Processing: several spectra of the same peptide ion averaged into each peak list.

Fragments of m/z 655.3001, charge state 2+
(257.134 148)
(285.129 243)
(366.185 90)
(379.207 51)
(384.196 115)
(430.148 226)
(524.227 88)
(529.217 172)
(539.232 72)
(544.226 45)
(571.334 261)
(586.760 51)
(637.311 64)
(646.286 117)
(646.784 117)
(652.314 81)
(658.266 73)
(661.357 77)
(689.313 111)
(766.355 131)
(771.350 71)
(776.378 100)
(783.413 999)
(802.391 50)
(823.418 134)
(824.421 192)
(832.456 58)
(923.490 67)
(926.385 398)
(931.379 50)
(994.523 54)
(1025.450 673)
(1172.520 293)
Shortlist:
* HFVC[+57.0215]NLC[+57.0215]GFR | 99%
PTMs: carbamidomethylation on C4 and carbamidomethylation on C7; Formula: C57H84N18O14S2; Theoretical neutral mass: 1308.5856 Da; Share of listed intensity explained: 52%; Backbone bonds with an ion: 7 of 9
Peak labels: 257.134 [a2]; 285.129 [b2]; 366.185 [b3-H2O]; 379.207 [y3]; 384.196 [b3]; 539.232 [y4]; 544.226 [b4]; 586.760 [y9²⁺]; 646.286 [prec-H2O²⁺]; 646.784 [prec-H2O²⁺ M+1]; 652.314 [y5]; 658.266 [b5]; 766.355 [y6]; 771.350 [b6]; 926.385 [y7]; 931.379 [b7]; 1025.450 [y8]; 1172.520 [y9]

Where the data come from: Taxonomy: Zea mays. Fragmentation | CID.